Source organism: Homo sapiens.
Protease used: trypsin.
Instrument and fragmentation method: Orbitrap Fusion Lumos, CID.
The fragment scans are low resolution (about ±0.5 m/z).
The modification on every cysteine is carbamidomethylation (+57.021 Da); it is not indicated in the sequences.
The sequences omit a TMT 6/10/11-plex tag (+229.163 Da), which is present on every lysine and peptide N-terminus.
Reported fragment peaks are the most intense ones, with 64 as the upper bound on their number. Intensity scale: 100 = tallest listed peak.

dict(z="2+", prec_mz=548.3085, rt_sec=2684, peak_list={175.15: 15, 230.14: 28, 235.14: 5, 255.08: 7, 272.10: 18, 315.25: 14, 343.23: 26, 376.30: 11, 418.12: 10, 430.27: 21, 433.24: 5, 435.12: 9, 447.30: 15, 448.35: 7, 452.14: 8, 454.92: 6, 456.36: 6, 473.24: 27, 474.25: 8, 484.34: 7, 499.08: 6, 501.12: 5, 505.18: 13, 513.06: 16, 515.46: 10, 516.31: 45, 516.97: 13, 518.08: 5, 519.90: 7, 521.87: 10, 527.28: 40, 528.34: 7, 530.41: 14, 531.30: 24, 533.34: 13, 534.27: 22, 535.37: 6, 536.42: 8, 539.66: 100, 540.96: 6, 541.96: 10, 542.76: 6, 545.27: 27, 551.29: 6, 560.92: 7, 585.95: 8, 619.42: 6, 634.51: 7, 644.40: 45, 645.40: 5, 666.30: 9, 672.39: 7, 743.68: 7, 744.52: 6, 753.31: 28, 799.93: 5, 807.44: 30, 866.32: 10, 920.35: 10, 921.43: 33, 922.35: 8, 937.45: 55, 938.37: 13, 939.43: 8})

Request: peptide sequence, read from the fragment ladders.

The precursor, m/z 548.3085 with charge state 2+, has neutral mass 1094.602 Da.

From a start of water plus a proton (19.018), the y ions read from the C-terminal end:
y1 175.15: +156.13 = R
y3 452.14: +276.99 = a mass that would fit N + Y
y4 551.29: +99.15 = V
y5 666.30: +115.01 = D
y6 753.31: +87.01 = S
From the last y ion up to MH+: 342.30 = L/I with the terminal +229.16

With a proton (1.007) as the starting point, the b ladder from the N-terminus reads:
b1 343.23: +342.22 = L/I with the terminal +229.16
b2 430.27: +87.04 = S
b3 545.27: +115.00 = D
b4 644.40: +99.13 = V
b5 807.44: +163.04 = Y
b6 921.43: +113.99 = N
Final b -> MH+ less water: 156.17 = R

The matched sequence, LSDVYNR, has a theoretical mass of 1094.592 Da. Note that the steps do not separate L from I.

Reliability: 99%
Labelled peaks:
y_1+ 175.15
y_2-NH3+ 272.10
a_1+ 315.25
b_1+ 343.23
b_2+ 430.27
y_3-NH3+ 435.12
y_3+ 452.14
b_3-H2O+ 527.28
b_3-H2O+ M+1 528.34
y_4-NH3+ 534.27
y_4-NH3+ M+1 535.37
parent-H2O++ 539.66
b_3+ 545.27
y_4+ 551.29
b_4+ 644.40
b_4+ M+1 645.40
y_5+ 666.30
y_6+ 753.31
b_5+ 807.44
b_6+ 921.43
b_6+ M+1 922.35